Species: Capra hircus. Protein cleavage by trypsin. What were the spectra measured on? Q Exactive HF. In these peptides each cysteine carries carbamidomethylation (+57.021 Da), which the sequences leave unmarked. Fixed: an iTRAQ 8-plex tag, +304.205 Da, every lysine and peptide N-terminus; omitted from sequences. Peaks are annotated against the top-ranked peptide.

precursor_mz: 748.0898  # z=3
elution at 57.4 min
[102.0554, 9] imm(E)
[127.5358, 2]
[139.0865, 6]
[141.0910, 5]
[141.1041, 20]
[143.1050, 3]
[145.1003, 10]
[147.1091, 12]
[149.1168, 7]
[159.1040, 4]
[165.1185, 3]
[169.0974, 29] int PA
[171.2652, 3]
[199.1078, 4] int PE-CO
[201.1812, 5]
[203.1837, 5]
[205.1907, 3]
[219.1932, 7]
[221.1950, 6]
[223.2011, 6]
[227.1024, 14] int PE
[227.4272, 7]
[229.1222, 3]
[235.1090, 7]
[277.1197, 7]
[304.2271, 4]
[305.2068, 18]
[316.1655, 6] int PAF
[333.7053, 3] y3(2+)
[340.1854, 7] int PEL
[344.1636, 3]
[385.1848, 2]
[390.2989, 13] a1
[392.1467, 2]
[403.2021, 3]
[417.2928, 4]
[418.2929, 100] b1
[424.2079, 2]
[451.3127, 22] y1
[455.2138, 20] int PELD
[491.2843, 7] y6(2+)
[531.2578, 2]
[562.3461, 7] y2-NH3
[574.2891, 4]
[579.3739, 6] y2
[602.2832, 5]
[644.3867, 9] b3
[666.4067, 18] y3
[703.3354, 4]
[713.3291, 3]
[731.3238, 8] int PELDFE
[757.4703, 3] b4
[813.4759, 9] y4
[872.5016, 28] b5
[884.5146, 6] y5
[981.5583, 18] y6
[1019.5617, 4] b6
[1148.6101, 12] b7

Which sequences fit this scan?
IPELDFEIPAFSQK 0.99

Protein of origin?
Zinc finger protein ZPR1 (A0A8C2NWV1), residues 158 to 171 (not unique: other genes encoding it, 1).